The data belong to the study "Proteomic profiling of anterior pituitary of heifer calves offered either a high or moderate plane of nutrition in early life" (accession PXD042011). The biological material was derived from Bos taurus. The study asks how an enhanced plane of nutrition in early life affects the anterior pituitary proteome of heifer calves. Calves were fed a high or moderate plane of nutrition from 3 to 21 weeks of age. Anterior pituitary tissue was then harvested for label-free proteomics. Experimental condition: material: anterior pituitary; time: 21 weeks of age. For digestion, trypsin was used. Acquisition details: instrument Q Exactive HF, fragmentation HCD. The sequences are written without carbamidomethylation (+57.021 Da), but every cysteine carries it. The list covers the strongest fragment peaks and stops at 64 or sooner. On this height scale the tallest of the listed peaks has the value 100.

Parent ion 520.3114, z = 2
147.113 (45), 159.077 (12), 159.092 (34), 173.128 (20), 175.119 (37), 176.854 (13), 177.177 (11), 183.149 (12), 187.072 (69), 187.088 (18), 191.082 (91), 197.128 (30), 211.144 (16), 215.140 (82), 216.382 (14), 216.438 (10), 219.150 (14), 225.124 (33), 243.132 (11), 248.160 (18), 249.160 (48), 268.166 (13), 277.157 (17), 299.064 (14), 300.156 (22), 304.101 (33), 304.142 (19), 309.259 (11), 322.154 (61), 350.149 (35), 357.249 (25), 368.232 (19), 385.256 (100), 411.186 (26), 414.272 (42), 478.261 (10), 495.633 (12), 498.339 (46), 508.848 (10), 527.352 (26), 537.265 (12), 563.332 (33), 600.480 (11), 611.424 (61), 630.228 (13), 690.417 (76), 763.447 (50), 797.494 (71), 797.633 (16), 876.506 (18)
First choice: ELGELLPLR
Match probability: 99%
Chemical formula: C47H82N12O14
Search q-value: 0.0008
From protein: Nuclear mitotic apparatus protein 1 (NUMA1, A0ABI0P0E9)
Observed mass: 1038.608 Da
Order not fixed by the main ion series: E1-L2, P7-L8
Annotated peaks: 175.119 [y1] | 215.140 [a2] | 225.124 [b2-H2O] | 243.132 [b2] | 300.156 [b3] | 368.232 [y3-NH3] | 385.256 [y3] | 411.186 [b4-H2O] | 498.339 [y4] | 611.424 [y5] | 797.494 [y7]